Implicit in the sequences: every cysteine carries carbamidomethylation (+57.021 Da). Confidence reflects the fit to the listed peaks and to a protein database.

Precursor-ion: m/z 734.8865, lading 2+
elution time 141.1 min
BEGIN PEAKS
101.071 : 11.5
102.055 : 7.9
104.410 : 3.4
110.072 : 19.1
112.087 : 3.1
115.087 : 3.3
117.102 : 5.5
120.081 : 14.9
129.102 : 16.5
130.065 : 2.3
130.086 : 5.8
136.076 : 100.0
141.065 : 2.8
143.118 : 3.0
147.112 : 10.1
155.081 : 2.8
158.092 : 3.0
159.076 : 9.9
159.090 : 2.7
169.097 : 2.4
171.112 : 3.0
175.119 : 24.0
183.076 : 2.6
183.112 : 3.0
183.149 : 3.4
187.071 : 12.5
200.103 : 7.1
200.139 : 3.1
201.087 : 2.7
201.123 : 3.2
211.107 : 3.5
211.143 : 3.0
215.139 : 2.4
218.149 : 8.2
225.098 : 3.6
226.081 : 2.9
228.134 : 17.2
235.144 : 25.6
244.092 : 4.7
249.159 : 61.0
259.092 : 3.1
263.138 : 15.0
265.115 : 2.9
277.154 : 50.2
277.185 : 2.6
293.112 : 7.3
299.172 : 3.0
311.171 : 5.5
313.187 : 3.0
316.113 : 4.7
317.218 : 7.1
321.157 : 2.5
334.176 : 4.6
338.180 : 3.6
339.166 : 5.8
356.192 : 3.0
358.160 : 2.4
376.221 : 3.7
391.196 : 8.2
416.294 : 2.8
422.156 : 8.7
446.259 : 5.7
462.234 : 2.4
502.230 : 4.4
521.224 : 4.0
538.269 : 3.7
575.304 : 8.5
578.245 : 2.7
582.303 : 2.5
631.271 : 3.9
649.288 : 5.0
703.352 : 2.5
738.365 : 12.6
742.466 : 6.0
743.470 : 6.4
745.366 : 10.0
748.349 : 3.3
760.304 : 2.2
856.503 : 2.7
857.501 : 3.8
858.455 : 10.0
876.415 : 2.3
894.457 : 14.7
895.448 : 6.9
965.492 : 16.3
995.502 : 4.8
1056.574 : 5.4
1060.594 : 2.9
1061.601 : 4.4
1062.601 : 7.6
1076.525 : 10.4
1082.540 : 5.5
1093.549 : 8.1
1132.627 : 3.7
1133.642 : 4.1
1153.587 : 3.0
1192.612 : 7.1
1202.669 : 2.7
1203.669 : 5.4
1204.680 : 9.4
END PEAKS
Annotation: 101.071 = imm. Q; 102.055 = imm. E; 129.102 = y1-H2O+; 130.086 = y1-NH3+; 136.076 = imm. Y; 143.118 = internal VA-CO; 147.112 = y1+; 171.112 = internal VA; 200.103 = internal QA; 200.139 = y2-H2O+; 201.123 = y2-NH3+; 218.149 = y2+; 228.134 = internal VQ; 235.144 = internal YV-CO; 249.159 = a2+; 259.092 = internal EE; 263.138 = internal YV; 265.115 = internal YE-CO; 277.154 = b2+; 293.112 = internal YE; 299.172 = internal VQA; 317.218 = y3+; 356.192 = internal VQAG; 358.160 = internal EEV; 376.221 = b3+; 391.196 = internal YVQ; 422.156 = internal YEE; 446.259 = y4+; 462.234 = internal YVQA; 521.224 = internal VYEE; 538.269 = y10-H2O++; 575.304 = y5+; 738.365 = y6+; 965.492 = y9+; 1076.525 = y10-NH3+; 1093.549 = y10+; 1192.612 = y11+
Candidate peptides:
1. IYVQAGVYEEVAK [99%]
Modifications: none
Chemical formula: C68H105N15O21
Explained intensity: 59%
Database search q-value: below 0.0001
Protein: Succinate-semialdehyde dehydrogenase [NAD(P)+] (L490_1587, A0ABR4RCX0)
Species: Bordetella bronchiseptica
Measured neutral mass: 1467.758 Da
Apparently also in the isolation window: DAEASHLYMLYR [z=2] - 175.119 = y1+; 187.071 = b2+; 316.113 = b3+; 338.180 = y2+; 582.303 = y4+; 745.366 = y5+; 858.455 = y6+; 1082.540 = y8+

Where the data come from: Material from Bordetella bronchiseptica was analysed. Recorded for this sample: material: cells; medium: Stainer-Scholte medium. Protease: trypsin. The measurements were made on Q Exactive.